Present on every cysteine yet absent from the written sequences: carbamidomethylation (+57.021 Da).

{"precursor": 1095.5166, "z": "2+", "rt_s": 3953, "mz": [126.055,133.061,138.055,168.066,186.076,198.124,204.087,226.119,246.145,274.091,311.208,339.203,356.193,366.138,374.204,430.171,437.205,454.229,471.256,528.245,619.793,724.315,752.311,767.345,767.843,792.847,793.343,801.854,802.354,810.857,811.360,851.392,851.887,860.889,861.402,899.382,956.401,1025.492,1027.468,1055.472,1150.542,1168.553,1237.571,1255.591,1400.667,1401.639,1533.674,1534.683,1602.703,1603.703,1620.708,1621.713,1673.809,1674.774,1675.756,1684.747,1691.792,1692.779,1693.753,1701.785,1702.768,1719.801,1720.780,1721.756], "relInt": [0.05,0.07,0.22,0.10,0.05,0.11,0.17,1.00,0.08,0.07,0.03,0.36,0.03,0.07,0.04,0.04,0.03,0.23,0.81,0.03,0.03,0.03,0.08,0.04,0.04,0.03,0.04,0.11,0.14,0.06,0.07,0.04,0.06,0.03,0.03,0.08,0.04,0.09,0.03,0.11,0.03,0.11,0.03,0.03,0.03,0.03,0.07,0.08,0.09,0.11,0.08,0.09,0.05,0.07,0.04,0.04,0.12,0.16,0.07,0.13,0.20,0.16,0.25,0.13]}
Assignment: EYHQGHFGVISYDSVPQIN - near certain, 99%
Calculated monoisotopic mass: 2189.0178 Da; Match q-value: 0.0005; Measured neutral mass: 2189.019 Da; Peptide ends: one end was not made by the enzyme
Fragment annotation: y1 (133.061) | internal PQ-CO (198.124) | internal PQ (226.119) | y2 (246.145) | internal PQI (339.203) | y3-H2O (356.193) | y3 (374.204) | b3 (430.171) | y4-NH3 (454.229) | y4 (471.256) | a6 (724.315) | b6 (752.311) | b13^2 (767.345) | b13^2 iso1 (767.843) | b14-H2O^2 (801.854) | b14-H2O^2 iso1 (802.354) | b14^2 (810.857) | b14^2 iso1 (811.360) | b15-H2O^2 (851.392) | b15-H2O^2 iso1 (851.887) | b7 (899.382) | b8 (956.401) | a9 (1027.468) | b9 (1055.472) | b10-H2O (1150.542) | b10 (1168.553) | b11-H2O (1237.571) | b11 (1255.591) | b13 (1533.674) | b13 iso1 (1534.683) | b14-H2O (1602.703) | b14-H2O iso1 (1603.703) | b14 (1620.708) | b14 iso1 (1621.713)

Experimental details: Sampled organism(s): Dicentrarchus labrax. The sample: material: blood serum. Proteins were cut into peptides with trypsin. For these measurements the instrument was Orbitrap Exploris 480.